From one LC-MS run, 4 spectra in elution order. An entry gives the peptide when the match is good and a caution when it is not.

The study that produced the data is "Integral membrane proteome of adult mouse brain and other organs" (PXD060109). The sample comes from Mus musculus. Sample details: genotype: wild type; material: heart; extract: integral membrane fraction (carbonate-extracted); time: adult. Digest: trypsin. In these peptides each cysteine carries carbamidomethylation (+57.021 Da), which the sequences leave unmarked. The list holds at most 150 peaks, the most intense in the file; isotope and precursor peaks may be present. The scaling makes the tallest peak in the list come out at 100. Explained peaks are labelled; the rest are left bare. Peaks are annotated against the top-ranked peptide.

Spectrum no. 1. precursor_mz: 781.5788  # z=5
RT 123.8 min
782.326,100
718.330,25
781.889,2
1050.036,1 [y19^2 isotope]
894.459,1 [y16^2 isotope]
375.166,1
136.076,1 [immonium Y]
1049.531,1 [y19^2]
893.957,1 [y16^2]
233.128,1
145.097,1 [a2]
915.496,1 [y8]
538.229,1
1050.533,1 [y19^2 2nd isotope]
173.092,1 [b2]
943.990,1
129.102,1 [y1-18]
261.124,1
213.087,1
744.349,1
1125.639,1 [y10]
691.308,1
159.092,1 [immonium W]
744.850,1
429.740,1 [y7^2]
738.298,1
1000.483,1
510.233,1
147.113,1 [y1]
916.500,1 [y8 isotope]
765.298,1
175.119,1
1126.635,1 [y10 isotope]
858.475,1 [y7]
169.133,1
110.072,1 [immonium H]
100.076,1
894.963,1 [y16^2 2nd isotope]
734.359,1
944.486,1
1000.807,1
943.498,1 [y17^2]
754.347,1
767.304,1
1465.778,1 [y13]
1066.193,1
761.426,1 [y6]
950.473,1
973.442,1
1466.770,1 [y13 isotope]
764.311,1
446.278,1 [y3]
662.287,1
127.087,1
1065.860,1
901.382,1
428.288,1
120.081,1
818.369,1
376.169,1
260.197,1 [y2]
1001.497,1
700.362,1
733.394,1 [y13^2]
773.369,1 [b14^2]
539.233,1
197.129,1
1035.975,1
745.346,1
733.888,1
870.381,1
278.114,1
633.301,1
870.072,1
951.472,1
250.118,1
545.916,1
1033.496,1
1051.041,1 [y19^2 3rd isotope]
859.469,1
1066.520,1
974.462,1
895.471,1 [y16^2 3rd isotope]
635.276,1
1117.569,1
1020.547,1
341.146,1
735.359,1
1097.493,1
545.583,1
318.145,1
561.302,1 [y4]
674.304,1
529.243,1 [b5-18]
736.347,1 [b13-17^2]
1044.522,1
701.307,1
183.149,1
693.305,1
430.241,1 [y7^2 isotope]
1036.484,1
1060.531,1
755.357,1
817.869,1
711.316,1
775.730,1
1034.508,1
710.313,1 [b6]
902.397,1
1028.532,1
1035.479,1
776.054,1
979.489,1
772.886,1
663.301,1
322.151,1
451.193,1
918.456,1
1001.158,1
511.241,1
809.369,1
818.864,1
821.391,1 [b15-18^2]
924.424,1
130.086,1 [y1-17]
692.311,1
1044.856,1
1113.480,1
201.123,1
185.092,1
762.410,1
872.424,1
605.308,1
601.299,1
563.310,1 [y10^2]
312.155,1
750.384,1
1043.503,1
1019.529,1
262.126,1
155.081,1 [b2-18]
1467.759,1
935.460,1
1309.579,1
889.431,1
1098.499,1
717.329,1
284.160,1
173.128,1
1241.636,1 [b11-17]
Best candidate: ATPYNYPVPVRDDGNM(+15.99)PDVPSHPQDPLGPSLDWLK 90%
Calculated monoisotopic mass: 3902.8574 Da
Precursor mass error: +0.1 ppm
Protein: NADH dehydrogenase [ubiquinone] 1 alpha subcomplex subunit 3 (Ndufa3, Q9CQ91)

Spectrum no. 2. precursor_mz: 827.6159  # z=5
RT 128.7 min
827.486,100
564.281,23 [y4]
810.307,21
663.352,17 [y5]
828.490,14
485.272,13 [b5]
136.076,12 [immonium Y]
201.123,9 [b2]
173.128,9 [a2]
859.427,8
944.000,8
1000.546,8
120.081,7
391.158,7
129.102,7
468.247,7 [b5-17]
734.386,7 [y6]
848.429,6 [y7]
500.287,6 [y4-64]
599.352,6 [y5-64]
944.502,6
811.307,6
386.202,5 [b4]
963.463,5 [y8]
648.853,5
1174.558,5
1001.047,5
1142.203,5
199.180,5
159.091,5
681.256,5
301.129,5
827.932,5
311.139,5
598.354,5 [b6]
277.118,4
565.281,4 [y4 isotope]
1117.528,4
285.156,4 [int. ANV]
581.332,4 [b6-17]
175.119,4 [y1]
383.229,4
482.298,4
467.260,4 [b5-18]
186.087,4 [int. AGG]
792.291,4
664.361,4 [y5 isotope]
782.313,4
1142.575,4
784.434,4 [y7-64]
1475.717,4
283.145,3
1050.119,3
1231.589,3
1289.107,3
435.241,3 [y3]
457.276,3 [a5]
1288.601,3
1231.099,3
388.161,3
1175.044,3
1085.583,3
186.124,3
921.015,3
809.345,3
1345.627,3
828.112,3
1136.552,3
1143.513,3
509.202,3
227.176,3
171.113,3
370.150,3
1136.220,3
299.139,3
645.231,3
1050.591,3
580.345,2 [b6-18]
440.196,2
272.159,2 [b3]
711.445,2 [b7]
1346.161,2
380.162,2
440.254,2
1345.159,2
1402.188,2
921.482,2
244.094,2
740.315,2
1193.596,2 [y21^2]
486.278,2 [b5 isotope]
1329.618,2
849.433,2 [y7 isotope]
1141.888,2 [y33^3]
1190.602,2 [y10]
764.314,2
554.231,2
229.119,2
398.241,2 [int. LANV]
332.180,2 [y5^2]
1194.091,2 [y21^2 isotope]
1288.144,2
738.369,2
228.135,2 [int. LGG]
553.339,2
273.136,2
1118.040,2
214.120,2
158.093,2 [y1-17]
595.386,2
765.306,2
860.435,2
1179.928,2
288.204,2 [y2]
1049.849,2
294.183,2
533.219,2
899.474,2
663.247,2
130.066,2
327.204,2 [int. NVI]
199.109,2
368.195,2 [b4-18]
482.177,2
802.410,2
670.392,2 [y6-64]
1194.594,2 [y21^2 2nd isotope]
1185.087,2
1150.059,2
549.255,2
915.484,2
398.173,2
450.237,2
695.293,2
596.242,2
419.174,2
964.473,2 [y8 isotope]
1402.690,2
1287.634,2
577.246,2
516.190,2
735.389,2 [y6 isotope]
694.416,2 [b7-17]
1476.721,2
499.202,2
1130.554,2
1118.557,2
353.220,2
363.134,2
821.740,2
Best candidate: SLANVILGGYGTTSTAGGKPMEISGTHTEINLDNAVEM(+15.99)IR 90%
Calculated monoisotopic mass: 4133.0409 Da
Precursor mass error: +0.5 ppm
Protein: NAD(P) transhydrogenase, mitochondrial (Nnt, Q61941)

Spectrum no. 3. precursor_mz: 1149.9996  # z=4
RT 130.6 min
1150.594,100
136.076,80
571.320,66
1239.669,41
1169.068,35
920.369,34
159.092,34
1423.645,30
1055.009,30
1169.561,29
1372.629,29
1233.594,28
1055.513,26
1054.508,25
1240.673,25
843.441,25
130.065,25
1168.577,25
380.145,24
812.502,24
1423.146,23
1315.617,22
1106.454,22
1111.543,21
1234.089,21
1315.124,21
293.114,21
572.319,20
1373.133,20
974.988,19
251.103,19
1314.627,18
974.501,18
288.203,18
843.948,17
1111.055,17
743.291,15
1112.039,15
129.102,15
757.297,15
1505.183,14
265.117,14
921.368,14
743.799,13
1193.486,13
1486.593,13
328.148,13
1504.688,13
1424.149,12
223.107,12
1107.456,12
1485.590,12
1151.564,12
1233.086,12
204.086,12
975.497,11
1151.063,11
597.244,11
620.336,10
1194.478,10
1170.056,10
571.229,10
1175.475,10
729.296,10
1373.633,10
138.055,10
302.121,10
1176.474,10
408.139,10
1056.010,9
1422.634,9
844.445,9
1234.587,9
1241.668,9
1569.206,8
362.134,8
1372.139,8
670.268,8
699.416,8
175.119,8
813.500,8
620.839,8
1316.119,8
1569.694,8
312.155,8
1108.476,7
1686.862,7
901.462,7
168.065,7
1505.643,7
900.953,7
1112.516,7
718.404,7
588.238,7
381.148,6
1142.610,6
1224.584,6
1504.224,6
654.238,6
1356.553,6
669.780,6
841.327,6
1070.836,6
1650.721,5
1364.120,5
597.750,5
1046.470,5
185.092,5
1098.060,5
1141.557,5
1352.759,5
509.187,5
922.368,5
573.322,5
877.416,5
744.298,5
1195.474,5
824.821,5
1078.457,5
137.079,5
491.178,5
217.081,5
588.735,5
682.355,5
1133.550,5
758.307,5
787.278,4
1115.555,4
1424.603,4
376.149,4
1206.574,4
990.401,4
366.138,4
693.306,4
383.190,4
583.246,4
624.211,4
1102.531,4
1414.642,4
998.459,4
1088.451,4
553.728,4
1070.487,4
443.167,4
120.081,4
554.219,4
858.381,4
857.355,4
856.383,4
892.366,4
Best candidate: not identified

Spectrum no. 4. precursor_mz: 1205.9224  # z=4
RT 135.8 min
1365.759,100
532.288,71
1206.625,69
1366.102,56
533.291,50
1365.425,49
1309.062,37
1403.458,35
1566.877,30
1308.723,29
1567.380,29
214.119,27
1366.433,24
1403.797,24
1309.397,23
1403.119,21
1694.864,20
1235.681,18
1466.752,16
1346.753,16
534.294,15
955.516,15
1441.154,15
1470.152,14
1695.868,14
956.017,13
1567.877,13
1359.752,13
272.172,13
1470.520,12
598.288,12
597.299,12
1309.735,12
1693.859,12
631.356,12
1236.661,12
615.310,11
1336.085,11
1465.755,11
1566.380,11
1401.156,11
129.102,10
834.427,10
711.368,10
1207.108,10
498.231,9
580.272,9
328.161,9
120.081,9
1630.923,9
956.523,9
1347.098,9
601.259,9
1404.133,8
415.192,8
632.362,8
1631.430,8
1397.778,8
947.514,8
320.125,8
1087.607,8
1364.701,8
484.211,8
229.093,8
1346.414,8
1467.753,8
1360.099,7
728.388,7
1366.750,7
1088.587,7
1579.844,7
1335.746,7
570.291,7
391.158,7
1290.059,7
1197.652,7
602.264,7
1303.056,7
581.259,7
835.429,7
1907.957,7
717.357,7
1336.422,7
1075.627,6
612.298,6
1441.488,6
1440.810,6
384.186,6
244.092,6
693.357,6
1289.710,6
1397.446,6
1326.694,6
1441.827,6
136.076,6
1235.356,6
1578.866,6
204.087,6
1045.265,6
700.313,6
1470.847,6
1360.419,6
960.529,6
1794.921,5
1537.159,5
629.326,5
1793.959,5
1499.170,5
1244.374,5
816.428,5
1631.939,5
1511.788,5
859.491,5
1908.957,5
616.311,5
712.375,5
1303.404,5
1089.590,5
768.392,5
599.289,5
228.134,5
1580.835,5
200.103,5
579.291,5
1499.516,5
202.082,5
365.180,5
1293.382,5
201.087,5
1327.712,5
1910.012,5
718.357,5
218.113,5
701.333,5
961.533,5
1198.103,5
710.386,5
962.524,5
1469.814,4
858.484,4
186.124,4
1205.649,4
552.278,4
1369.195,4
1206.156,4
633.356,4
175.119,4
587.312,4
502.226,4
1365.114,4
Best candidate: no confident match
Part of the spectrum fits: FDGALNVDLTEFQTNLVPYPR [z=2] - 175.12 [y1] | 272.17 [y2] | 320.13 [b3] | 532.29 [y4] | 631.36 [y5] | 717.36 [b7] | 858.48 [y7]